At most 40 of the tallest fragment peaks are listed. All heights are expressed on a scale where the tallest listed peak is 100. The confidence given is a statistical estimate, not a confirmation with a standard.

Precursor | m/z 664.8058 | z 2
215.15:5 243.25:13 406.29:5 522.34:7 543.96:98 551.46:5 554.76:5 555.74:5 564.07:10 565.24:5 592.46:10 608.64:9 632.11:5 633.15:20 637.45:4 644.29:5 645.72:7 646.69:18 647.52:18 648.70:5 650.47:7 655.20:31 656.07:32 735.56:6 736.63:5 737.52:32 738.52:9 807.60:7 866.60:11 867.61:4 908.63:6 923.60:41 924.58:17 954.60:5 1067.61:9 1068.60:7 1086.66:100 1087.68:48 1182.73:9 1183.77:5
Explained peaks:
522.34 → y4
650.47 → y5
737.52 → y6
866.60 → y7
923.60 → y8
1086.66 → y9
543.96 → y9²⁺
608.64 → y10²⁺
243.25 → b2
406.29 → b3
592.46 → b5
807.60 → b7
954.60 → b8
1067.61 → b9
1182.73 → b10
656.07 → precursor-H2O²⁺
738.52 → y6 iso1
867.61 → y7 iso1
924.58 → y8 iso1
1087.68 → y9 iso1
1183.77 → b10 iso1
Top hit: IEYGESQM[+15.9949]LDK
How sure: 99%
Next best: none close
Modifications: oxidation on M8
Chemical formula: C56H89N13O22S
Precursor mass error: +0.3 ppm
From protein: V-type proton ATPase subunit (SELMODRAFT_176203, D8RLD7)
Species: Selaginella moellendorffii
Order not fixed by the main ion series: none

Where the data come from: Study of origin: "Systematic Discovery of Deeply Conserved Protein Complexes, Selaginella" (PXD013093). This one is from Selaginella moellendorffii. The enzyme used for digestion was trypsin. The mass spectrometer was Orbitrap Fusion Lumos. Fragment tolerance: 0.5 m/z.